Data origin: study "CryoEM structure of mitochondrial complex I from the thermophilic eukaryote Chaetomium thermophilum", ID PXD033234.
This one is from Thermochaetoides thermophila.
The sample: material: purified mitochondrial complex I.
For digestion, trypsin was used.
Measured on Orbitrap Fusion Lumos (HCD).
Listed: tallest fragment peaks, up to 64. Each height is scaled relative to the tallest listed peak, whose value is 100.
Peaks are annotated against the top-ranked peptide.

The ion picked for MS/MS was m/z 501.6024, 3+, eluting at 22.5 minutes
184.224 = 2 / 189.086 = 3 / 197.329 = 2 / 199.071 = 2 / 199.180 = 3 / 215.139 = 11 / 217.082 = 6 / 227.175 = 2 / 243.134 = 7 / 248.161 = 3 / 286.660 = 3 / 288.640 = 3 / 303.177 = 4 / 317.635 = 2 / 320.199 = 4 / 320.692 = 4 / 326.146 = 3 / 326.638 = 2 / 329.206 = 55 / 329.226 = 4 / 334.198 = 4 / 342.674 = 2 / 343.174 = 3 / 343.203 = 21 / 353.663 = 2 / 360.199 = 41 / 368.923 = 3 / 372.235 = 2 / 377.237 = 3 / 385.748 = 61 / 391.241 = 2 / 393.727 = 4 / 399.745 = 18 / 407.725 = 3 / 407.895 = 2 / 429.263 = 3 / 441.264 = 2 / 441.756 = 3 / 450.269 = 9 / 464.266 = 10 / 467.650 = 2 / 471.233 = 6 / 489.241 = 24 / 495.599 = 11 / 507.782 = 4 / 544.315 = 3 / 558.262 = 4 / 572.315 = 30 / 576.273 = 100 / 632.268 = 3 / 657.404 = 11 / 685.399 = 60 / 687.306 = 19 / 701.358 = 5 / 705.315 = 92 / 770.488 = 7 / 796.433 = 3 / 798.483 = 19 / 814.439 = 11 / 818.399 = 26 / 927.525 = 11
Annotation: 303.177 -> y2, 360.199 -> y3, 489.241 -> y4, 576.273 -> y5, 288.640 -> y5^2, 705.315 -> y6, 818.399 -> y7, 372.235 -> b3, 572.315 -> b5, 286.660 -> b5^2, 685.399 -> b6, 343.203 -> b6^2, 798.483 -> b7, 399.745 -> b7^2, 927.525 -> b8, 464.266 -> b8^2, 507.782 -> b9^2, 343.174 -> y3-NH3, 471.233 -> y4-H2O, 558.262 -> y5-H2O, 687.306 -> y6-H2O, 334.198 -> b6-H2O^2, 657.404 -> a6, 770.488 -> a7, 495.599 -> prec-H2O^3, 189.086 -> internal ES-CO, 199.071 -> internal ES-H2O, 199.180 -> internal IL-CO, 215.139 -> internal EI-CO, 217.082 -> internal ES, 227.175 -> internal IL, 243.134 -> internal EI
First choice: SKRAEILESEGQR (very strong, 99%)
Modified residues: none; Calculated mass: 1501.7849 Da; Share of listed intensity explained: 73%; Backbone bonds with an ion: 8 of 12; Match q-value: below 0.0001; From protein: Prohibitin-like protein (CTHT_0041710, G0SAB8); Residues: 251-263